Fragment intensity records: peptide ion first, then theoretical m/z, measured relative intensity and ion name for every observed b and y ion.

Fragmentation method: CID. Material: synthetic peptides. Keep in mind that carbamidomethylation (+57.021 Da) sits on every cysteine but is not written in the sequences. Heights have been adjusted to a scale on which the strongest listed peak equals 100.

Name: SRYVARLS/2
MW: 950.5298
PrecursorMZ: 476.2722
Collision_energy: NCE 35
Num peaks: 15
219.134 7 y2
244.140 12 b2
354.706 1 y6 2+
367.209 100 b6 2+
375.235 11 y3
407.204 4 b3
423.751 54 b7 2+
432.756 80 y7 2+
446.272 30 y4
506.272 11 b4
545.341 19 y5
577.309 15 b5
708.404 53 y6
733.410 3 b6
846.494 5 b7

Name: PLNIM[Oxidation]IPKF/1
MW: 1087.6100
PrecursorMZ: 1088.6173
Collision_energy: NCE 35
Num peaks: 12
325.187 11 b3
391.234 5 y3
438.271 17 b4
504.318 13 y4
585.307 42 b5
651.353 16 y5
698.391 100 b6
764.438 8 y6
795.443 3 b7
878.480 7 y7
923.538 31 b8
991.565 1 y8

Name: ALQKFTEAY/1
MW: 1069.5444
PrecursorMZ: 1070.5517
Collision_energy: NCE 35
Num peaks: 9
313.187 2 b3
441.282 8 b4
588.350 25 b5
630.277 2 y5
689.398 20 b6
758.372 19 y6
818.441 58 b7
886.430 5 y7
889.478 100 b8

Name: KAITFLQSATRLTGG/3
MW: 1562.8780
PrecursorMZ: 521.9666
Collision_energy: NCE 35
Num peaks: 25
234.108 3 y3
313.223 2 b3
337.715 7 b6 2+
347.193 2 y4
381.709 4 y8 2+
401.745 11 b7 2+
414.271 3 b4
445.261 5 b8 2+
445.738 7 y9 2+
480.779 8 b9 2+
502.280 7 y10 2+
503.294 7 y5
531.303 2 b10 2+
561.340 7 b5
604.341 22 y6
609.354 6 b11 2+
626.338 1 y12 2+
665.896 15 b12 2+
674.424 13 b6
675.378 13 y7
716.420 100 b13 2+
718.399 3 y14 2+
744.930 13 b14 2+
762.410 11 y8
802.482 4 b7

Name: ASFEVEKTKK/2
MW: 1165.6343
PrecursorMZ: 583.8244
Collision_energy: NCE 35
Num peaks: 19
275.208 6 y2
306.145 3 b3
366.734 3 y6 2+
376.255 21 y3
431.256 8 y7 2+
435.187 16 b4
446.724 3 b8 2+
504.350 100 y4
510.772 6 b9 2+
534.256 13 b5
548.306 47 y9 2+
633.393 39 y5
663.298 13 b6
732.461 52 y6
791.393 6 b7
861.504 26 y7
892.441 23 b8
1008.572 10 y8
1020.536 56 b9

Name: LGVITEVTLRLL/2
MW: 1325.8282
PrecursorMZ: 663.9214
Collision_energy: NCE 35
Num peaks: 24
245.186 13 y2
270.181 5 b3
357.747 1 y6 2+
383.265 6 b4
401.287 15 y3
472.792 2 y8 2+
484.313 3 b5
514.371 14 y4
529.334 5 y9 2+
541.832 100 b10 2+
578.869 8 y10 2+
598.374 53 b11 2+
607.379 18 y11 2+
613.356 13 b6
615.419 16 y5
712.424 10 b7
714.487 8 y6
813.472 12 b8
843.530 8 y7
926.556 8 b9
944.578 11 y8
1057.662 4 y9
1082.657 47 b10
1195.741 4 b11

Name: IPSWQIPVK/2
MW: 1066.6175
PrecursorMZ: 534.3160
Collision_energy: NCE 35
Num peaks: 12
211.144 3 b2
343.234 8 y3
429.248 2 y7 2+
456.318 3 y4
477.774 100 y8 2+
584.377 5 y5
612.314 3 b5
725.398 4 b6
770.456 6 y6
857.488 18 y7
921.519 3 b8
954.541 7 y8

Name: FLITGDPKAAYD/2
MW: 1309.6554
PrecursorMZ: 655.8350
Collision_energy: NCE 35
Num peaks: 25
261.160 15 b2
297.108 8 y2
332.669 2 y6 2+
368.145 2 y3
374.244 8 b3
439.182 3 y4
469.217 5 y9 2+
475.292 11 b4
507.785 2 b10 2+
525.759 29 y10 2+
532.313 9 b5
567.277 9 y5
582.301 9 y11 2+
589.316 64 b11 2+
647.340 100 b6
664.330 17 y6
744.393 3 b7
779.357 9 y7
836.378 21 y8
872.488 5 b8
937.426 32 y9
943.525 2 b9
1014.562 15 b10
1050.510 21 y10
1177.625 5 b11

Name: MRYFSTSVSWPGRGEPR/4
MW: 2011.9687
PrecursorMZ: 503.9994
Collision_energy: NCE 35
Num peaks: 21
272.172 3 y2
347.846 5 y9 3+
380.868 8 y10 3+
384.709 19 y7 2+
393.684 5 b6 2+
409.879 8 y11 3+
437.200 8 b7 2+
443.562 11 y12 3+
472.572 5 y13 3+
477.749 22 y8 2+
486.734 14 b8 2+
521.265 100 y9 2+
530.250 11 b9 2+
570.799 19 y10 2+
614.337 19 y5
623.290 5 b10 2+
627.983 3 y16 3+
664.839 3 y12 2+
685.313 3 b5
786.360 5 b6
873.392 3 b7

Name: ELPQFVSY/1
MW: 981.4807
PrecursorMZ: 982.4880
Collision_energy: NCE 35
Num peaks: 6
468.245 1 b4
515.250 2 y4
615.314 10 b5
714.382 76 b6
740.361 100 y6
801.414 26 b7